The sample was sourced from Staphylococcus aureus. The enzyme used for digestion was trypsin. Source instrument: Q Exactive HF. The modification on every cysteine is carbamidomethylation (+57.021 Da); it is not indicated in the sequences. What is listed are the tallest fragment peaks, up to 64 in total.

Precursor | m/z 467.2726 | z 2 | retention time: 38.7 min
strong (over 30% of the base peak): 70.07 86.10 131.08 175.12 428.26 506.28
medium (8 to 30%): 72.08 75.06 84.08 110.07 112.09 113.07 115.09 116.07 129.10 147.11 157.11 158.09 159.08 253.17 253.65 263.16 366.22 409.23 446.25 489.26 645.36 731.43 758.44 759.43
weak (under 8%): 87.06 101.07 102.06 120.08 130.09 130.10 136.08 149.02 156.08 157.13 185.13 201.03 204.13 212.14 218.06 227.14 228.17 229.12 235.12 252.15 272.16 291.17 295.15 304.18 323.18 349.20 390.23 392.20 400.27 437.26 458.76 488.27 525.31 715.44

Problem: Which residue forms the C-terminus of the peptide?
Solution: The residue is arginine (R).

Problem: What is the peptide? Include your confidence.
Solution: SALRPPHR, 95%

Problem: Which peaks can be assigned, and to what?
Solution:
y1	175.12
y3	409.23
y4	506.28
y4++	253.65
b2	159.08
b3	272.16
b4	428.26
b5	525.31
b5++	263.16
b7	759.43
y1-H2O	157.11
y1-NH3	158.09
y2-NH3	295.15
y3-NH3	392.20
y4-H2O	488.27
y4-NH3	489.26
y5-NH3	645.36
y5-NH3++	323.18
y6-NH3	758.44
a2	131.08
a4	400.27
a7	731.43
p-NH3++	458.76
int. AL-CO	157.13
int. AL	185.13
int. PH	235.12
immonium P	70.07
immonium L/I	86.10
immonium H	110.07
immonium R-NH3	112.09

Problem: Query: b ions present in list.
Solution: b2, b3, b4, b5 and b7.

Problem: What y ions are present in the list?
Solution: y1, y3 and y4.